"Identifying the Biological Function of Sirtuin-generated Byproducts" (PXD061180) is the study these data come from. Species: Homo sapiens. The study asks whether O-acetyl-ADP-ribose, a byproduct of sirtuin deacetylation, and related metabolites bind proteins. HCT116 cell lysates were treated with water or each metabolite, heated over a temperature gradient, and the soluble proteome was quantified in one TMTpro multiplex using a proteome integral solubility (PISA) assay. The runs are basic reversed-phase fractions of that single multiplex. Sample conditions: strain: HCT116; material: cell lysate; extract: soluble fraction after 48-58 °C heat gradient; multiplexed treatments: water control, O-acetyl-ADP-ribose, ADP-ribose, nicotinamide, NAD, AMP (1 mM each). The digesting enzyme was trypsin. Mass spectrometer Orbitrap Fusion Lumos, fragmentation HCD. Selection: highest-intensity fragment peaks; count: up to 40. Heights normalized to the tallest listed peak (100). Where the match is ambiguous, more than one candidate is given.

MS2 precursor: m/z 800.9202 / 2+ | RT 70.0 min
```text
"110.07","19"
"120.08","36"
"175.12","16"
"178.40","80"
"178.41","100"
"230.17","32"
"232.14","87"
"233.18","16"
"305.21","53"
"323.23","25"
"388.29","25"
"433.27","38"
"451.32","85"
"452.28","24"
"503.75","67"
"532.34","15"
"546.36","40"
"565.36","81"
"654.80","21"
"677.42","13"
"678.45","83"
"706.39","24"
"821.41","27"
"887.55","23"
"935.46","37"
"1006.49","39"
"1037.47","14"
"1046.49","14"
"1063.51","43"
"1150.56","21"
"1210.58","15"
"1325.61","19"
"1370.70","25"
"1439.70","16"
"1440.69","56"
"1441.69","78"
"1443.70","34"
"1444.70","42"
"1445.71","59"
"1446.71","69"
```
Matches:
#1 [TMTpro]-FLSLC[Carbamidomethyl]SELDGR [very likely]
Mods: a TMTpro tag on the N-terminus and carbamidomethylation on C5 | Elemental formula: C63[13C]7H114N16[15N]2O22S | Calculated mass: 1599.8251 Da | Precursor error: +0.4 ppm | Explained intensity: 19% | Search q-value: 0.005 | Protein match: Speckle targeted PIP5K1A-regulated poly(A) polymerase (TUT1, Q9H6E5) | Residues: 395-405 | Taxon: Homo sapiens | Precursor neutral mass: 1599.826 Da
Annotated peaks: immonium F 120.08, y1 175.12, y2 232.14, whole tag 305.21, b1 452.28, b2 565.36
Probably mixed in: [TMTpro]-QLC[Carbamidomethyl]DNAGFDATNILNK[TMTpro] (3+, m/z 801.43): y1 451.32, b2 546.36, y3 678.45, b3 706.39, b4 821.41, b5 935.46, b6 1006.49, b7 1063.51, b8 1210.58, b9 1325.61